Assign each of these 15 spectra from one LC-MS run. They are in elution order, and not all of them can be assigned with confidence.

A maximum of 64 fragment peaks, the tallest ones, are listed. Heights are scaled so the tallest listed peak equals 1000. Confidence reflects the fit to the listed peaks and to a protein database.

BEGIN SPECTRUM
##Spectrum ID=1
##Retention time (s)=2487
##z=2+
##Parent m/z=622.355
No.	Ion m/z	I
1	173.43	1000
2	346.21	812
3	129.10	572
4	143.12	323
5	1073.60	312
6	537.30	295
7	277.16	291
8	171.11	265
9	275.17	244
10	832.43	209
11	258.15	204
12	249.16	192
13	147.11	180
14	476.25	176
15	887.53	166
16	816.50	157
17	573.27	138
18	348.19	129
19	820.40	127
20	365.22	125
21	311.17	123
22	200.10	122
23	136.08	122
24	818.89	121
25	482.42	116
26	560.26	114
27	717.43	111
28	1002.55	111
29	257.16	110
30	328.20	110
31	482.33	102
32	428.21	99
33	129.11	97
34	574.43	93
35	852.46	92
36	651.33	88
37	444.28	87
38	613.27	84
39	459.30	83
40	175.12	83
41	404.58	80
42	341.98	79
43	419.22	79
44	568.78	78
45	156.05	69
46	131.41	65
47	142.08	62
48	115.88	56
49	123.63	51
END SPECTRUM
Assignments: y1 (147.11); y6 (717.43); y7 (816.50); y8 (887.53); y8²⁺ (444.28); y9 (1002.55); y10 (1073.60); y10²⁺ (537.30); b2 (171.11); b5 (428.21); y1-H2O (129.10); a2 (143.12)
Best match: AVADAVNQTVKK
Confidence: 90%
Calculated monoisotopic mass: 1242.6932 Da
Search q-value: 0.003
Observed mass: 1242.695 Da

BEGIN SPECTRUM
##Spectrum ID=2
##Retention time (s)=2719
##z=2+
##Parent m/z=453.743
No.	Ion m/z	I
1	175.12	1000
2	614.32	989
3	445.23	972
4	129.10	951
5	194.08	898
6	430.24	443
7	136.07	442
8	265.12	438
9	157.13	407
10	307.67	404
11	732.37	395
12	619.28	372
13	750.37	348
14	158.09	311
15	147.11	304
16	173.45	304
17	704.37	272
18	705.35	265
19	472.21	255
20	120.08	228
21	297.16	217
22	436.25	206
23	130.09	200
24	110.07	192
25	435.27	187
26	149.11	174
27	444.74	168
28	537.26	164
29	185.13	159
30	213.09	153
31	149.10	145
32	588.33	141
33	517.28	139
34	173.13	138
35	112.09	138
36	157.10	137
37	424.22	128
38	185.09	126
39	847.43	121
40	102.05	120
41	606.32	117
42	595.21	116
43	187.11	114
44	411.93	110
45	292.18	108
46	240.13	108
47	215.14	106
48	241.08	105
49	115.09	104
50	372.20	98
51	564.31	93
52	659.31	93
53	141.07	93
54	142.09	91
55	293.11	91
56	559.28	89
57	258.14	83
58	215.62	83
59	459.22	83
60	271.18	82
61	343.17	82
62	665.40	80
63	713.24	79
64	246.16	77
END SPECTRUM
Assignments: y1 (175.12); y3 (435.27); y4 (564.31); y6 (750.37); b3 (343.17); b4 (472.21); b5 (619.28); b6 (732.37); y1-NH3 (158.09); y2-NH3 (271.18); a6 (704.37); precursor-H2O²⁺ (444.74); precursor-NH3²⁺ (445.23); imm. E (102.05); imm. R-NH3 (112.09); imm. F (120.08)
Best match: RGEEFLR
Confidence: 70%
Observed mass: 905.471 Da

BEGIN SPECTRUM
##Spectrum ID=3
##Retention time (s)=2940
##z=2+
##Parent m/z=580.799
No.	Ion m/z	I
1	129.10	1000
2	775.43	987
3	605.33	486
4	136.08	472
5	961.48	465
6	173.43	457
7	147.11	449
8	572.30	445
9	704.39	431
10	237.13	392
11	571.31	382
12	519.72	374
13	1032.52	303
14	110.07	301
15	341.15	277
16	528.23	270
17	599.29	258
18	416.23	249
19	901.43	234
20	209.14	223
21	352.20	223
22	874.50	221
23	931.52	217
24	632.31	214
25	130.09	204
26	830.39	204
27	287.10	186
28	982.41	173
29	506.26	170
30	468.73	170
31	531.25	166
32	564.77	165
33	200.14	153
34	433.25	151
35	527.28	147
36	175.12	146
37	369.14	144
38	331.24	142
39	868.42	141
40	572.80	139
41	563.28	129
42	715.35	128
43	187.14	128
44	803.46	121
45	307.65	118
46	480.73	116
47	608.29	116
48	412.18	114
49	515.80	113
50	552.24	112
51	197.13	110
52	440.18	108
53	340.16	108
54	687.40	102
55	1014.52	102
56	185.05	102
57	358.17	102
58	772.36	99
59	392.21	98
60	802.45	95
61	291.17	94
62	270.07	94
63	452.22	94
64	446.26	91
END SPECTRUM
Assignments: y1 (147.11); y3 (291.17); y8 (803.46); y9 (931.52); b6 (528.23); y1-H2O (129.10); y1-NH3 (130.09)
Best match: GGDQAVVKDSGK
Confidence: 50%
Other possibilities: GGDQVAVKDSGK (15%)
Observed mass: 1159.583 Da

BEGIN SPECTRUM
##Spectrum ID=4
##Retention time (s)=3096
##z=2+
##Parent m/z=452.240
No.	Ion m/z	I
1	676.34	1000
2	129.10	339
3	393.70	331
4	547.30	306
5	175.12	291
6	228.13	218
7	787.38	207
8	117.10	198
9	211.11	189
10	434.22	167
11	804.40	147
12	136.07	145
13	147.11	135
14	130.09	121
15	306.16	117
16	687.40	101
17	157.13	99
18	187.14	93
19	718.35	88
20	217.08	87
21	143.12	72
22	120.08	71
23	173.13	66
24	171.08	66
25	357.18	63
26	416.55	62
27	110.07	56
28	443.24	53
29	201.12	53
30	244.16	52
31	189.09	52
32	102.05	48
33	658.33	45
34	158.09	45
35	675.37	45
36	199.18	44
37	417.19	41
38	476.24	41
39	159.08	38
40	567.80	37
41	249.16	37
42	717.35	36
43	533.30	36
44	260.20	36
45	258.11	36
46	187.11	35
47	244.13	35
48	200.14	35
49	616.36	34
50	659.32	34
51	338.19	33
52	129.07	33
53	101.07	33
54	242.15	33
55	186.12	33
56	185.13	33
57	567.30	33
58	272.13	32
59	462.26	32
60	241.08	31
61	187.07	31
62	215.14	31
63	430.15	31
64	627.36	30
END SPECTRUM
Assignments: y1 (175.12); y2 (306.16); y3 (434.22); y4 (547.30); y5 (676.34); y6 (804.40); b2 (228.13); b3 (357.18); y1-NH3 (158.09); y3-NH3 (417.19); y5-H2O (658.33); y5-NH3 (659.32); y6-NH3 (787.38); y6-H2O²⁺ (393.70); b2-NH3 (211.11); a2 (200.14); precursor-H2O²⁺ (443.24); int(LQ) (242.15); int(QE) (258.11); imm. Q (101.07); imm. E (102.05)
Best match: VQELQMR
Confidence: 98%
Calculated monoisotopic mass: 902.4644 Da
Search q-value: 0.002
Observed mass: 902.465 Da

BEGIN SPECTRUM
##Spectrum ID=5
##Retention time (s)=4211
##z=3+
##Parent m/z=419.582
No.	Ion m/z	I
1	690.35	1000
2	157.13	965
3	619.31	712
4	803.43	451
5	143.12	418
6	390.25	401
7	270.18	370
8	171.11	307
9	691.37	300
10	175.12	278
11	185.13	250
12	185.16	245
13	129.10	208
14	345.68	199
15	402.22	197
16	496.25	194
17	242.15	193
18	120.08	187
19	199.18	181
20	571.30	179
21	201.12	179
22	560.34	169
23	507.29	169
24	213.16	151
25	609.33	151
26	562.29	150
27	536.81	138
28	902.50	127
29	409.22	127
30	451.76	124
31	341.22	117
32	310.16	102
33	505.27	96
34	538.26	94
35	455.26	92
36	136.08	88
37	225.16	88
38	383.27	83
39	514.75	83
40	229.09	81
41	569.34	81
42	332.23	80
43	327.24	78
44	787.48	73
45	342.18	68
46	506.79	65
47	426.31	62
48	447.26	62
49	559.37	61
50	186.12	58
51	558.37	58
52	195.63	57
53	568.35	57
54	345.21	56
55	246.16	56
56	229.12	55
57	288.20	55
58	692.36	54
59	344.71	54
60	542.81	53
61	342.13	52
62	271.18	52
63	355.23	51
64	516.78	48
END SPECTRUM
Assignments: none
Best match: unknown
Observed mass: 1255.724 Da

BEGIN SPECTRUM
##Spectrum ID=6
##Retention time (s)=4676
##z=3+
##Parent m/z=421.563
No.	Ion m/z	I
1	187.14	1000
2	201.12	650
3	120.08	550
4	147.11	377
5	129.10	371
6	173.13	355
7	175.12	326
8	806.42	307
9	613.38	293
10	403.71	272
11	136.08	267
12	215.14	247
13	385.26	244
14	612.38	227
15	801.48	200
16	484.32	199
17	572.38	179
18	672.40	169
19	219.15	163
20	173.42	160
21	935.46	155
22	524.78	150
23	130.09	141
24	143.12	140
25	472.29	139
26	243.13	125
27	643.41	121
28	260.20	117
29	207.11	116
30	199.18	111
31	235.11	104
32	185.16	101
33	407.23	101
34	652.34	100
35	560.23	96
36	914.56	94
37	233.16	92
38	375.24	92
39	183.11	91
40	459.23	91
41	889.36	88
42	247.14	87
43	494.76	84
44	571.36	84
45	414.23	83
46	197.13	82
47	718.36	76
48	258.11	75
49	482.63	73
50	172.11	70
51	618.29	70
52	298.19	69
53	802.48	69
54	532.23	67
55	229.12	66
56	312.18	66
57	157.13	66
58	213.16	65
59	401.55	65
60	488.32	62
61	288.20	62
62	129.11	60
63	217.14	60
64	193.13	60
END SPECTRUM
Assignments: y1 (175.12); y2 (288.20); y3 (385.26); y3²⁺ (193.13); y4 (484.32); y5 (571.36); y9-NH3²⁺ (494.76); imm. R (129.11); imm. Y (136.08)
Best match: KEGYDVSVPLR
Confidence: 75%
Observed mass: 1261.667 Da

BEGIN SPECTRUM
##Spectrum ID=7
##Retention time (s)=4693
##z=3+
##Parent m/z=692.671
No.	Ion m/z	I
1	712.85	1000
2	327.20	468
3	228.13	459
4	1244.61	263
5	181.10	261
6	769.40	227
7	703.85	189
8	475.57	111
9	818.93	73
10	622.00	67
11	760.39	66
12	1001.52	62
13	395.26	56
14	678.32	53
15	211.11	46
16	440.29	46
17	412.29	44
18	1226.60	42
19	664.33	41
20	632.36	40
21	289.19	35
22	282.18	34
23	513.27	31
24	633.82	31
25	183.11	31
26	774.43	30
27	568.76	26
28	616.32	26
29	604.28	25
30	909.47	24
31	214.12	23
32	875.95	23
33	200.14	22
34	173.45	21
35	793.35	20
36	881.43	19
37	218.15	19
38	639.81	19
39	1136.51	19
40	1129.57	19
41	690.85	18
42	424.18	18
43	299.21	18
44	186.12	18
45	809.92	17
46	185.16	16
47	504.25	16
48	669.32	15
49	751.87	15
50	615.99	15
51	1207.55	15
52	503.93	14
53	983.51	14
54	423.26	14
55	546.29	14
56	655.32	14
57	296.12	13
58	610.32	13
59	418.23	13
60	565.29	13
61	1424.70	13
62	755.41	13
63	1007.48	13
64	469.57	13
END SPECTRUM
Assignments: none
Best match: none found
Observed mass: 2074.991 Da

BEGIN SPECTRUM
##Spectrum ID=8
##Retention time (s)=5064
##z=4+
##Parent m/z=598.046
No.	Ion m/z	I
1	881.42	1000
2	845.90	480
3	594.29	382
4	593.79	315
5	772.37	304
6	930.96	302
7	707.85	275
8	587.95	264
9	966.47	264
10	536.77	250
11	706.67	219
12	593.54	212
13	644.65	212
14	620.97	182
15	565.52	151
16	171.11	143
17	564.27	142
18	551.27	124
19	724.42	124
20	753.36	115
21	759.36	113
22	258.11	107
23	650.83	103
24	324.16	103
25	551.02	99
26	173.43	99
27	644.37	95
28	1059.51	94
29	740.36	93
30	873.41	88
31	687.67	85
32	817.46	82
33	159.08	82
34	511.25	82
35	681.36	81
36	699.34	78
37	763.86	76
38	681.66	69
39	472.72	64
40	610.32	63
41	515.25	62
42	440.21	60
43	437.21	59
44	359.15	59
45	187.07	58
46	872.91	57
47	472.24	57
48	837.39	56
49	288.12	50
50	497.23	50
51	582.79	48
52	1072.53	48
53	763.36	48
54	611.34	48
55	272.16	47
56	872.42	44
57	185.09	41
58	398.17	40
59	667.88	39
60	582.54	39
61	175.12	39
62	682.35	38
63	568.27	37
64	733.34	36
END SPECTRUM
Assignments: none
Best match: not identified
Observed mass: 2388.155 Da

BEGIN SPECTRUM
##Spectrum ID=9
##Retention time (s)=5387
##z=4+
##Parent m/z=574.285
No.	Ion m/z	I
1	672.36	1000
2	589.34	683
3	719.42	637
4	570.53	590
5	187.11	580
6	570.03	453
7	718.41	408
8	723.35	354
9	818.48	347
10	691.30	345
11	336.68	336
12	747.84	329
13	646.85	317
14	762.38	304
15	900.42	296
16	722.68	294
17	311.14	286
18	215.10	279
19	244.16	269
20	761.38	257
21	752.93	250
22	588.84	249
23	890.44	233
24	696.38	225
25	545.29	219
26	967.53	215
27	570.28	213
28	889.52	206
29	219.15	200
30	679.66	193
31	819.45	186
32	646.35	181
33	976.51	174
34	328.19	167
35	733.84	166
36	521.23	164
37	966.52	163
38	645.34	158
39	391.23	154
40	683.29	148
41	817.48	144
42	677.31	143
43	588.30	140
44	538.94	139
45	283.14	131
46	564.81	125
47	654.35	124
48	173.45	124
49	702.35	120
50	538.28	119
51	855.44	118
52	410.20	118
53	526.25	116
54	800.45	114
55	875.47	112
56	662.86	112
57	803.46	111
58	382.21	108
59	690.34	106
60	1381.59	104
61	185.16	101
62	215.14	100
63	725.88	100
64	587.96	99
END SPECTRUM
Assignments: y6 (672.36); y6²⁺ (336.68); y7 (800.45); y16³⁺ (679.66); y17³⁺ (722.68); b10 (1381.59); b10²⁺ (691.30); b11²⁺ (747.84); y6-H2O (654.35); precursor-NH3⁴⁺ (570.03); int(PGEIE) (526.25); precursor-NH3⁴⁺ M+1 (570.28)
Best match: KEFEYRGC[+58.0055]YFLKPGEIEK
Confidence: 55%
Observed mass: 2293.111 Da

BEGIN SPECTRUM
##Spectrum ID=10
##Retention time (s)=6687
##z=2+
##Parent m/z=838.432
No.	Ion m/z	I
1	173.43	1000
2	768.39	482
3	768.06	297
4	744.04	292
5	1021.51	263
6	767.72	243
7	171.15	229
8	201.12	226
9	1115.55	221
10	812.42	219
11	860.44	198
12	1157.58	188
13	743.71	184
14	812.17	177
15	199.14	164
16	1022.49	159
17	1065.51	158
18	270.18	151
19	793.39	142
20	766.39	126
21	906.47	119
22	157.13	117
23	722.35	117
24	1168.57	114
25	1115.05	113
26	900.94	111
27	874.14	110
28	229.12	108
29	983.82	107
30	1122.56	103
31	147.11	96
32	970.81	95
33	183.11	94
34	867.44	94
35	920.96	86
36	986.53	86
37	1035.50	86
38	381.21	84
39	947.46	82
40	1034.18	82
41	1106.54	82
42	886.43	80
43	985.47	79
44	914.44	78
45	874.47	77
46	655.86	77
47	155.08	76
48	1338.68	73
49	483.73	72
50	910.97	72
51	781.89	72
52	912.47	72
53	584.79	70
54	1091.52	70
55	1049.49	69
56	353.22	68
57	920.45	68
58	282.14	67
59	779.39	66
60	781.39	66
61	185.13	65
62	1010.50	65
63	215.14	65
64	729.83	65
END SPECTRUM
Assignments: none
Best match: unidentified
Observed mass: 1674.849 Da

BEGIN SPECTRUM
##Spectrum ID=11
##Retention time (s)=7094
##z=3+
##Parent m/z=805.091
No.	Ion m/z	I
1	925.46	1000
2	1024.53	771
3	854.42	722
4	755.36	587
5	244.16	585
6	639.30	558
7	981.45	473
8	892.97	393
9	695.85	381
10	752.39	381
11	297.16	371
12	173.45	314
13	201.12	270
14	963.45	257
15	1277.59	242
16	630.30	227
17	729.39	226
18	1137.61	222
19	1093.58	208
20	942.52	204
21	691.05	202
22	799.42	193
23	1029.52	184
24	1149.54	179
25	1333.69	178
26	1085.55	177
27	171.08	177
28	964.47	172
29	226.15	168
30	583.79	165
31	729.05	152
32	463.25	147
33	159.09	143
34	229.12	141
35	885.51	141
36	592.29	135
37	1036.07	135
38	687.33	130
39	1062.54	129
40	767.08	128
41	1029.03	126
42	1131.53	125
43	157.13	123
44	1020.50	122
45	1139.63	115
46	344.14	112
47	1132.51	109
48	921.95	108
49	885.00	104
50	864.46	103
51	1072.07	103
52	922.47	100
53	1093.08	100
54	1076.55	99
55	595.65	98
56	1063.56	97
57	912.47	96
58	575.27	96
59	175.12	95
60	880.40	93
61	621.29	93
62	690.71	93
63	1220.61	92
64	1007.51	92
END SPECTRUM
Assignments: y2 (244.16); y16²⁺ (942.52); y17³⁺ (690.71); y18²⁺ (1093.08); y18³⁺ (729.05); b2 (229.12); b3 (344.14); b15²⁺ (921.95); b18²⁺ (1085.55); y2-H2O (226.15); b17-NH3²⁺ (1020.50); b18-H2O²⁺ (1076.55); a2 (201.12); precursor-NH3³⁺ (799.42); imm. W (159.09); y18³⁺ M+1 (729.39); y18²⁺ M+1 (1093.58)
Best match: DIDWDKQETVLEVRDLTLPK
Confidence: 85%
Calculated monoisotopic mass: 2412.2537 Da
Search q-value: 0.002
Protein: Sugar ABC transporter ATP-binding protein (WMQ36_02015, A0ABV1D022)
Observed mass: 2412.251 Da

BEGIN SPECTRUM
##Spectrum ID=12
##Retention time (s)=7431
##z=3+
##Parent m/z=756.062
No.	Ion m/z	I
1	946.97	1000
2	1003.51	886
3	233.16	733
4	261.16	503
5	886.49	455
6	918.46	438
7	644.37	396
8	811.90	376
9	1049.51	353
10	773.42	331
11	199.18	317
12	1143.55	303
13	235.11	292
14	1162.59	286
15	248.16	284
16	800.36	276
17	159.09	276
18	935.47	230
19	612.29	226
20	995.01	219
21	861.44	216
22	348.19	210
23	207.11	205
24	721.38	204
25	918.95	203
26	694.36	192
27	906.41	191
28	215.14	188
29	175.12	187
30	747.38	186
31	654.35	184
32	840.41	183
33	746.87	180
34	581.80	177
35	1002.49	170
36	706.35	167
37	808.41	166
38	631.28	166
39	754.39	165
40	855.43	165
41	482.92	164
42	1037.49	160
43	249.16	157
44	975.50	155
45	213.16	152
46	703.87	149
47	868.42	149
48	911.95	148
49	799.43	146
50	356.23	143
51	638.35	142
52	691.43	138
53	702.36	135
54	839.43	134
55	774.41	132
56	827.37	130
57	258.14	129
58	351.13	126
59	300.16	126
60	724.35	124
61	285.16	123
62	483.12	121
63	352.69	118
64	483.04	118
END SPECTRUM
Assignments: y5 (694.36); y12²⁺ (703.87); y13²⁺ (754.39); y14²⁺ (811.90); y15²⁺ (861.44); y16²⁺ (918.46); y17²⁺ (946.97); y18²⁺ (1003.51); b2 (261.16); b6 (644.37); y18-NH3²⁺ (995.01); b3-H2O (356.23); a2 (233.16); int(TGV) (258.14); int(LGN) (285.16)
Best match: FLLGNVDTGVVNTEIRDEFK
Confidence: 90%
Calculated monoisotopic mass: 2265.1641 Da
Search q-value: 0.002
Protein: Six-Cys-in-45 modification radical SAM protein (CLOSTASPAR_01006, C0CVK3)
Observed mass: 2265.164 Da

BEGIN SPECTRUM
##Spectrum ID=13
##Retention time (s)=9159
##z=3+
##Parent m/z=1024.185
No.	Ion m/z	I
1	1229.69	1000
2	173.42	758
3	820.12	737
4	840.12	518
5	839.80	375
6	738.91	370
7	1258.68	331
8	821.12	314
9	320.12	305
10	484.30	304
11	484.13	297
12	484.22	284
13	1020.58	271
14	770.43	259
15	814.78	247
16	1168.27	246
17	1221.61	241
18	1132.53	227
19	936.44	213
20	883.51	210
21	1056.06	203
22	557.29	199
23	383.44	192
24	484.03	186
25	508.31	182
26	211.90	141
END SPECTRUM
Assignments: none
Best match: no reliable match
Observed mass: 3069.533 Da

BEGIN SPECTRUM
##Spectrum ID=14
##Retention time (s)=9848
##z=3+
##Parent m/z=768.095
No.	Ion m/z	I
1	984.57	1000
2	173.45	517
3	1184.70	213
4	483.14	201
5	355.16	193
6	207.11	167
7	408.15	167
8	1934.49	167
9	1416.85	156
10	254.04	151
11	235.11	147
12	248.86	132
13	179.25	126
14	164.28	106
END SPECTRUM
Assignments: y9 (984.57); y11 (1184.70); b2 (235.11); a2 (207.11); int(PEQ) (355.16)
Best match: AYVGFPEQLLSLPAQIDTLVK
Confidence: 60%
Observed mass: 2301.263 Da

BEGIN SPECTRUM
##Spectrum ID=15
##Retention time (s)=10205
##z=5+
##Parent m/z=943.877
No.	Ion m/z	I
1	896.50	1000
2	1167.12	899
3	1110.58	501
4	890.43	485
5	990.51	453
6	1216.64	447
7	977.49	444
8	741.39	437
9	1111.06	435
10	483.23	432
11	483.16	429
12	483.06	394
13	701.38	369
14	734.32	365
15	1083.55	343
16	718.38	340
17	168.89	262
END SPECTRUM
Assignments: none
Best match: unidentified
Observed mass: 4714.349 Da

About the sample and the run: Anaerobic cultures treated 4 h with 50 µM urolithin M6 or DMSO; cells pelleted, PBS-washed, sonicated in Tris/NaCl lysis buffer with protease inhibitors; soluble proteins analysed by untargeted LC-MS/MS on an Orbitrap Fusion. Sample conditions: material: cell lysate; treatment: vehicle (DMSO); time: 4 h. Proteolytic enzyme: trypsin. Recorded on Orbitrap Fusion.